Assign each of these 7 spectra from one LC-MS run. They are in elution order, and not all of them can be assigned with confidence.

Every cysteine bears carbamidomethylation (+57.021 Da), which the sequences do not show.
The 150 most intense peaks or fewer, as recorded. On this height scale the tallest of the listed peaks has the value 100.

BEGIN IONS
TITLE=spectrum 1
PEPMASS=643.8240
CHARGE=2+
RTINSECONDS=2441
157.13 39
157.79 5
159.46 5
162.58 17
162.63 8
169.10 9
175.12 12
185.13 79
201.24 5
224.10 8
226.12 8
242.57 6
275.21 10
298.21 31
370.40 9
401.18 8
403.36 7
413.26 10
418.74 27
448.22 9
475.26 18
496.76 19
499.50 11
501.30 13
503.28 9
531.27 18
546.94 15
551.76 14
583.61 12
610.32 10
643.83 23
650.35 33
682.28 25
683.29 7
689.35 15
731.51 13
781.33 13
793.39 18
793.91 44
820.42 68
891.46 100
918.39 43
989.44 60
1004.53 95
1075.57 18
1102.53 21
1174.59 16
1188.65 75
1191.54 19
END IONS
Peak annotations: y2 +KK at 275.21; y4 +PE at 501.30; y7 +SYS[Phospho] at 918.39; y8 +A at 989.44; y9 +L at 1102.53; y9^2 at 551.76; b2 +IA at 185.13; b3 +L at 298.21; y7-98 at 820.42; y8-98 at 891.46; y9-98 at 1004.53; y10-98 at 1075.57; a2 at 157.13; p^2 at 643.83
Interpretation: IALASYS[Phospho]PEKK - 0.95
Chemical formula: C55H92N13O20P; Intensity explained: 53%

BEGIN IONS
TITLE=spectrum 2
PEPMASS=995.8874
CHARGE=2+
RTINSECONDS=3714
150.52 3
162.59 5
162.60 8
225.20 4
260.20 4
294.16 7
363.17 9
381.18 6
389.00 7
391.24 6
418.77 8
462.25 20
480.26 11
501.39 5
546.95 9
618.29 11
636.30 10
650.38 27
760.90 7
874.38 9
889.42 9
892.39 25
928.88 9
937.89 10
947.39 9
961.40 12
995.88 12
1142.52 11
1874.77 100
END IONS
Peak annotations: y2 +IK at 260.20; y3 +M at 391.24; y7 at 892.39; b3 +VGH at 294.16; b4 +S at 381.18; b5 +V at 480.26; y7-18 at 874.38; b4-18 at 363.17; b5-18 at 462.25; b7-98 at 636.30
Interpretation: VGHSVSS[Phospho]PTS[Phospho]PCEDMIK - 0.70 or VGHSVS[Phospho]SPTS[Phospho]PCEDMIK - 0.20
Localization is not certain.

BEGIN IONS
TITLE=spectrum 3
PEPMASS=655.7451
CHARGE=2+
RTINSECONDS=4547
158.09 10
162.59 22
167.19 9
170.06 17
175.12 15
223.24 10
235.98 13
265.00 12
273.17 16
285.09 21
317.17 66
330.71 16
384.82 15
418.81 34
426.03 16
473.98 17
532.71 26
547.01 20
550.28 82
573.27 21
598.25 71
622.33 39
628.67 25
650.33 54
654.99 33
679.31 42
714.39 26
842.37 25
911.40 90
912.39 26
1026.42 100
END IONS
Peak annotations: y1 +R at 175.12; y4 +NFN at 550.28; y5 +E at 679.31; y6 +Y at 842.37; y1-17 at 158.09; y7-98 at 911.40; y8-98 at 1026.42
Interpretation: WDS[Phospho]YENFNR - 0.99
Chemical formula: C55H72N15O21P; Intensity explained: 37%

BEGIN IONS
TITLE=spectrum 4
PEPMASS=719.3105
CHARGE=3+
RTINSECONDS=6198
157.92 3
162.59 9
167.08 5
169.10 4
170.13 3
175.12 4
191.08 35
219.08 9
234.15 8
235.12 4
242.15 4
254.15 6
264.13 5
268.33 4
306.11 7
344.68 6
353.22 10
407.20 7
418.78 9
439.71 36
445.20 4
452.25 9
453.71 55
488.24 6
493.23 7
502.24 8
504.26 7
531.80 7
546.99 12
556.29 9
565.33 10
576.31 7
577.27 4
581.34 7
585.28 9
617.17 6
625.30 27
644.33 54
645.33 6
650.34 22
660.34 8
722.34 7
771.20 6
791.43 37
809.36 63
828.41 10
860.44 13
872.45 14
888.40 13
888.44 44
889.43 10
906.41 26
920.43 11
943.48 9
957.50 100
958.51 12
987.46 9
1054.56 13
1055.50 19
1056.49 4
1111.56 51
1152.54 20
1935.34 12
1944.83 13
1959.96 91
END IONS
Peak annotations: y2 +SK at 234.15; y4 +FA at 452.25; y5 +I at 565.33; y7 +PE at 791.43; y9 +PS[Phospho] at 1055.50; y10 +P at 1152.54; y11^2 +P at 625.30; b2 +SM at 219.08; b3 +S at 306.11; y8-98 at 860.44; y9-98 at 957.50; y10-98 at 1054.56; y11-98^2 at 576.31; y15-98^2 at 828.41; y17-98^2 at 920.43; b7-18 at 722.34; b8-98 at 809.36; b9-98 at 906.41; b9-98^2 at 453.71; b10-98^2 at 502.24; a2 at 191.08; internal PH at 235.12; internal PEIFAS at 645.33; y9-98+i at 958.51; y9+i at 1056.49
Interpretation: SMSPHSIS[Phospho]PPPS[Phospho]PEIFASK - 0.55 or SMSPHS[Phospho]ISPPPS[Phospho]PEIFASK - 0.25 or SMS[Phospho]PHSISPPPS[Phospho]PEIFASK - 0.15
Localization is not certain.

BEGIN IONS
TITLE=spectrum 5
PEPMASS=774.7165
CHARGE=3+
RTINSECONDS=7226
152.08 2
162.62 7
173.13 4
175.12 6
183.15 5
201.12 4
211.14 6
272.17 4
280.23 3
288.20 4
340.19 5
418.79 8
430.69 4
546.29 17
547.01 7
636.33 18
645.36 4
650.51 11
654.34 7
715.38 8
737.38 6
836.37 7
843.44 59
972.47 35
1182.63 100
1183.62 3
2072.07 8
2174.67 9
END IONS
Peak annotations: y1 +R at 175.12; y2 +I at 288.20; y6 at 715.38; y8 +GA at 843.44; y9 +E at 972.47; y11 +PL at 1182.63; b2 +SL at 201.12; b7-98 at 654.34; a2 at 173.13; internal PL-28 at 183.15; internal PL at 211.14; internal PLE at 340.19; y11+i at 1183.62
Interpretation: SLSS[Phospho]PTVTLSSPLEGANNAQIR - 0.45 or SLSSPTVTLSS[Phospho]PLEGANNAQIR - 0.20 or SLS[Phospho]SPTVTLSSPLEGANNAQIR - 0.10 or SLSSPT[Phospho]VTLSSPLEGANNAQIR - 0.05
Localization is not certain.

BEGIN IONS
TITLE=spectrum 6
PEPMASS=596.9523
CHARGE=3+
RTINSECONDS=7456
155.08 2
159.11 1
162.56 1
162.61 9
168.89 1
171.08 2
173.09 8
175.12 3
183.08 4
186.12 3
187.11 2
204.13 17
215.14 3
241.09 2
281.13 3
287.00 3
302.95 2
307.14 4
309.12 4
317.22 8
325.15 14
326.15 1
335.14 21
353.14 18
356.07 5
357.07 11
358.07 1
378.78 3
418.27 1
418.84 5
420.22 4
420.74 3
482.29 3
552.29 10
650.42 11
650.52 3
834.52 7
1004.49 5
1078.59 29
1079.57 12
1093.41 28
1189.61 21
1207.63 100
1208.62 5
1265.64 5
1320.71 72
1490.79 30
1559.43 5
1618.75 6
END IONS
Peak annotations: y2 +GK at 204.13; y3 +L at 317.22; y3^2 at 159.11; y7 at 834.52; y8^2 +E at 482.29; y9 +D at 1078.59; y10 +E at 1207.63; y11 +L at 1320.71; y2-18 at 186.12; y2-17 at 187.11; y10-18 at 1189.61; y13-98 at 1490.79; b2-18 at 183.08; a2 at 173.09; internal TL at 215.14
Interpretation: EAS[Phospho]TLEDETRFILGK - 0.80 or EAST[Phospho]LEDETRFILGK - 0.15
Localization is not certain.

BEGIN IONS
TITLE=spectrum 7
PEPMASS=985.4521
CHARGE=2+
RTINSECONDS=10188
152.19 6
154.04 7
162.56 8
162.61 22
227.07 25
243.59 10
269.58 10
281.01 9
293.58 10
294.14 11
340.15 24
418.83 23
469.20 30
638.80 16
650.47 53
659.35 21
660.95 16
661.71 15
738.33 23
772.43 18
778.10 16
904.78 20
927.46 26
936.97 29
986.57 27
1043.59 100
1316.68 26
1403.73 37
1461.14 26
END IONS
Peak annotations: y5 at 659.35; y6 +I at 772.43; y9 +GTI at 1043.59; y11 +CL at 1316.68; y12 +S at 1403.73; b2-98 at 227.07; b3-98 at 340.15; b4-98 at 469.20
Interpretation: [Acetyl]-S[Phospho]DLESCLGTIIEVFHK - 0.90
Chemical formula: C83H133N20O31PS; Intensity explained: 42%

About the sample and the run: Taxon: Carassius carassius. Conditions of this sample: material: brain; extract: phosphopeptides (TiO2 enrichment). Cleavage enzyme: trypsin. Analysis was carried out on Q Exactive.